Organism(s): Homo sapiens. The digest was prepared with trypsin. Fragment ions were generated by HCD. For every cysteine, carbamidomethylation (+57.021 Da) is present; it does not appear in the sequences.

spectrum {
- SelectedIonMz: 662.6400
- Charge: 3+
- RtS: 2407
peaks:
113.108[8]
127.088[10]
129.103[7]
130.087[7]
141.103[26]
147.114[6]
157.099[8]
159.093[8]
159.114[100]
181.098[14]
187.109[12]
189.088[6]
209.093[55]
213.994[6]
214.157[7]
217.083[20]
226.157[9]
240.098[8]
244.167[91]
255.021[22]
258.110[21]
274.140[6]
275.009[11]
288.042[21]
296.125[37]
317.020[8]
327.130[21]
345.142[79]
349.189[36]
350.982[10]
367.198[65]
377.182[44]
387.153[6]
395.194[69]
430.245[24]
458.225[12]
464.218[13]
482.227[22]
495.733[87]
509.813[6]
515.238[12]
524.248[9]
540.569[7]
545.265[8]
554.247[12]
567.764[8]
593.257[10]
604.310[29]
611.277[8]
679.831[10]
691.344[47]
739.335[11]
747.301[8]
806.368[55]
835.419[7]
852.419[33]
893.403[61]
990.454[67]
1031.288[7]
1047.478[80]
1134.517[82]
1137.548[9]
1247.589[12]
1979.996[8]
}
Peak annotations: 147.114: y1; 244.167: y2; 430.245: y3; 604.310: y5; 691.344: y6; 806.368: y7; 893.403: y8; 990.454: y9; 495.733: y9^2+; 1047.478: y10; 524.248: y10^2+; 1134.517: y11; 567.764: y11^2+; 1247.589: y12; 209.093: b2; 296.125: b3; 395.194: b4; 482.227: b5; 611.277: b6; 739.335: b7; 852.419: b8; 129.103: y1-H2O; 130.087: y1-NH3; 226.157: y2-H2O; 515.238: y10-H2O^2+; 377.182: b4-H2O; 464.218: b5-H2O; 593.257: b6-H2O; 181.098: a2; 367.198: a4; 159.114: int(SV-CO); 187.109: int(SV); 189.088: int(SE-CO); 217.083: int(SE); 240.098: int(EQ-H2O); 258.110: int(EQ); 274.140: int(SVS); 327.130: int(SEQ-H2O); 345.142: int(SEQ); 387.153: int(PSDS); 458.225: int(SEQL); 159.093: imm W
Ranked matches:
- (pyro)-QPSVSEQLSGPSDSSSWPK	very likely, 90%
PTMs: cyclisation to pyroglutamate on the N-terminus; Calculated monoisotopic mass: 1984.9014 Da; Error: -1.6 ppm; From protein: Little elongation complex subunit 2 (ICE2, Q659A1); Position in protein: 676-694; Organism: Homo sapiens